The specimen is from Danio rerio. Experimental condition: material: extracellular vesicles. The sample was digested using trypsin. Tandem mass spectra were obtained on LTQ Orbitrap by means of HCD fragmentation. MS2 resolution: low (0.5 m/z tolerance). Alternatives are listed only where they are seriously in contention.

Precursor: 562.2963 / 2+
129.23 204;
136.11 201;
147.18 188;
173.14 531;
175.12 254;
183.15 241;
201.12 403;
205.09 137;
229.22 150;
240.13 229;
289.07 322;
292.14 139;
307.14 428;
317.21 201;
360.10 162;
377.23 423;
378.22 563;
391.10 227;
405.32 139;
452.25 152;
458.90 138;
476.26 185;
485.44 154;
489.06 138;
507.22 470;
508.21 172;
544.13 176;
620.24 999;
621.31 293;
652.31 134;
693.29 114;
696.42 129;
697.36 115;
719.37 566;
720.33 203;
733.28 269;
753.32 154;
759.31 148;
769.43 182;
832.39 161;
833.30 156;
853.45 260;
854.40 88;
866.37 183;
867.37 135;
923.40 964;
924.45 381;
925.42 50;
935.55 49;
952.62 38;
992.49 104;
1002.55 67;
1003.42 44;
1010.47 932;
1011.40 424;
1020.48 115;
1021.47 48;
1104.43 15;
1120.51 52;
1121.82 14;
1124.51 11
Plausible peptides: {"LSGFVIEAC[+57.0215]K": "99%"}
PTMs: carbamidomethylation on C9 | Elemental formula: C50H82N12O15S | Calculated monoisotopic mass: 1122.5743 Da | Mass error: +3.3 ppm | Explained intensity: 66% | Cleavages seen: 9 of 9 | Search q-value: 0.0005 | Protein: Titin isoform X1 (ttn.2, A0AC58GHF7) | Residues: 28361-28370 | Species: Danio rerio | Observed mass: 1122.578 Da | Residues whose order the peaks leave open: none
Fragment assignments:
  147.18 y1
  307.14 y2
  378.22 y3
  507.22 y4
  620.24 y5
  719.37 y6
  866.37 y7
  923.40 y8
  1010.47 y9
  201.12 b2
  405.32 b4
  289.07 y2-H2O
  992.49 y9-H2O
  183.15 b2-H2O
  240.13 b3-H2O
  173.14 a2
  377.23 a4
  476.26 a5
  360.10 y3-H2O or y6++
  508.21 y4 iso1
  621.31 y5 iso1
  720.33 y6 iso1
  924.45 y8 iso1
  1011.40 y9 iso1